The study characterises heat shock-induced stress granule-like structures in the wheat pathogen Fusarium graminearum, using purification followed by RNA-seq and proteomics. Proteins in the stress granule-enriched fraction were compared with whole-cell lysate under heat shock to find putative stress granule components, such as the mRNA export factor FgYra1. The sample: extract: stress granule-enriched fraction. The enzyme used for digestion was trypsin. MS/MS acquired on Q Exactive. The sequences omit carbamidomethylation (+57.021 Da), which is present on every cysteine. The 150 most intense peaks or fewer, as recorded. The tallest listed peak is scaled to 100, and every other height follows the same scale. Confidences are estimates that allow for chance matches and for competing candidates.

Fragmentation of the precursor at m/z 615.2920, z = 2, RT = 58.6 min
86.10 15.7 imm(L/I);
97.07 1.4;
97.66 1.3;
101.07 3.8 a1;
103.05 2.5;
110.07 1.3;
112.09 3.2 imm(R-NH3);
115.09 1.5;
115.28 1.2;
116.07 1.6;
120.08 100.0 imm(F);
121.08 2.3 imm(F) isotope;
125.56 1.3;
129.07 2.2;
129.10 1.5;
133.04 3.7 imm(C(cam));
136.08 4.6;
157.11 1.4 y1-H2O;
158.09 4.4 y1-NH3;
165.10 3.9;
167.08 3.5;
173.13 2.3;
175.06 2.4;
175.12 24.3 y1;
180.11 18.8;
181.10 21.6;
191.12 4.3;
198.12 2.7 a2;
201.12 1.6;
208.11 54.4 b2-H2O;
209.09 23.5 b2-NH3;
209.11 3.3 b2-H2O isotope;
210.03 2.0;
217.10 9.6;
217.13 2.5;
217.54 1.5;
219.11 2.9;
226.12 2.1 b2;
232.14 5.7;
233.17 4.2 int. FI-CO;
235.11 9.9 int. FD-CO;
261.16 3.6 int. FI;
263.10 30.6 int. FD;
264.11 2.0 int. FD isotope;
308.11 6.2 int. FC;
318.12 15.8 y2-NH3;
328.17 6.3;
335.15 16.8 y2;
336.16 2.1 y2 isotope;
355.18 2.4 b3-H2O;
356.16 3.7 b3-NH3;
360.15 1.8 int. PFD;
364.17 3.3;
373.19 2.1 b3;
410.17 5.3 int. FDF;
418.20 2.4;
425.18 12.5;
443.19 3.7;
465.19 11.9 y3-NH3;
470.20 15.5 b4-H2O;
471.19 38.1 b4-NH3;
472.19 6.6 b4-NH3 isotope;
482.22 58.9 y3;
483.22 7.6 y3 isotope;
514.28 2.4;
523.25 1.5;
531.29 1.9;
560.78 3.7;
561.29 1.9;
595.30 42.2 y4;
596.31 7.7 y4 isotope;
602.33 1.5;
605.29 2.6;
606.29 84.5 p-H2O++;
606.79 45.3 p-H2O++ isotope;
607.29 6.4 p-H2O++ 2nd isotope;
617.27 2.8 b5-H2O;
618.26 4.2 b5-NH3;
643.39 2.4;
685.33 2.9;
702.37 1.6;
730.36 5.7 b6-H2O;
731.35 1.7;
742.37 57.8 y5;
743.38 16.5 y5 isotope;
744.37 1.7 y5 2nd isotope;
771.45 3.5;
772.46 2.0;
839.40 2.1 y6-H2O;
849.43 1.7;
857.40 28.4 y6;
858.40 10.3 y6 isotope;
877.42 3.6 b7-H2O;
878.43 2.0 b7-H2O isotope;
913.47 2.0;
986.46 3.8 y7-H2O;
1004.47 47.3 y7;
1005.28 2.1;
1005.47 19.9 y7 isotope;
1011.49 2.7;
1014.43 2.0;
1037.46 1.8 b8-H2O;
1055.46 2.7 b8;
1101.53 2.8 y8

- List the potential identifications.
  QPFDFIFCR - 0.99

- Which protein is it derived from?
  Methyltransferase (FUG_LOCUS211505, A0A2H3HCI9, Gibberella zeae), residues 145 to 153.